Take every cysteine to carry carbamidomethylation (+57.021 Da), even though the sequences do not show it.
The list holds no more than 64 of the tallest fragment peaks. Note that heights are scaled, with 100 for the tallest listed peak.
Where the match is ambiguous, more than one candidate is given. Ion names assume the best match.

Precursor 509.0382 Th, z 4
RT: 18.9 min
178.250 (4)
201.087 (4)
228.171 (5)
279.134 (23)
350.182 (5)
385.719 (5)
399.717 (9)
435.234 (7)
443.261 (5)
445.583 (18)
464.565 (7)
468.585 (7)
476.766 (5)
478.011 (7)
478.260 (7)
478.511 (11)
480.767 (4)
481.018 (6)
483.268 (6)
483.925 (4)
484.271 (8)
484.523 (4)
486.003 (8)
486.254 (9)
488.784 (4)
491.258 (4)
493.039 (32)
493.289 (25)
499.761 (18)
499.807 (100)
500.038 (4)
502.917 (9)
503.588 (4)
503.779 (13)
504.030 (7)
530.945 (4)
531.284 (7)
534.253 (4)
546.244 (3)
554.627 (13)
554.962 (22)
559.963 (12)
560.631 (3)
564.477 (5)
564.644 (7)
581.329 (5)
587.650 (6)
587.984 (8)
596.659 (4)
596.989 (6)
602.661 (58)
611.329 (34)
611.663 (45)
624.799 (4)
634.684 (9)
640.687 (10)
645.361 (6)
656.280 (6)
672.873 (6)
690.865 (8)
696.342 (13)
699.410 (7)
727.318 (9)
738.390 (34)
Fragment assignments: y12(3+) at 445.58; y13(3+) +D at 483.93; y15(3+) +VE at 559.96; y16(3+) +K at 602.66; y17(3+) +K at 645.36; y17(4+) at 484.27; b2 +VK at 228.17; b6 at 699.41; b17(3+) at 634.68; precursor-CH4SO(4+) at 493.04; y17(4+) 13C at 484.52; precursor-CH4SO(4+) 13C at 493.29
Candidate sequences:
- VKKVEDAAKAKTEEVM(ox)KL - 90%
Modifications: oxidation on M16; Monoisotopic mass: 2032.1238 Da; Error: -0.1 ppm; Explained intensity: 25%; Cleavages seen: 6 of 17; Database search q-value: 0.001; Species: Chlamydomonas reinhardtii; Order not shown by the fragments: V4-E5, A7-K17

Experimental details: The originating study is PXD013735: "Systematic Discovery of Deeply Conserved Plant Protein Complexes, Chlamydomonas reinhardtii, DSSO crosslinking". Derived from Chlamydomonas reinhardtii. Sample details: run type: fraction series; strain: UTEX 90; material: whole-cell native extract; treatment: DSSO crosslinking (0.5 mM, 1 hour); extract: size exclusion chromatography fraction of native extract; fraction: SEC fraction 15. Protease for the digest: chymotrypsin. Recorded with CID fragmentation (instrument: Orbitrap Fusion Lumos).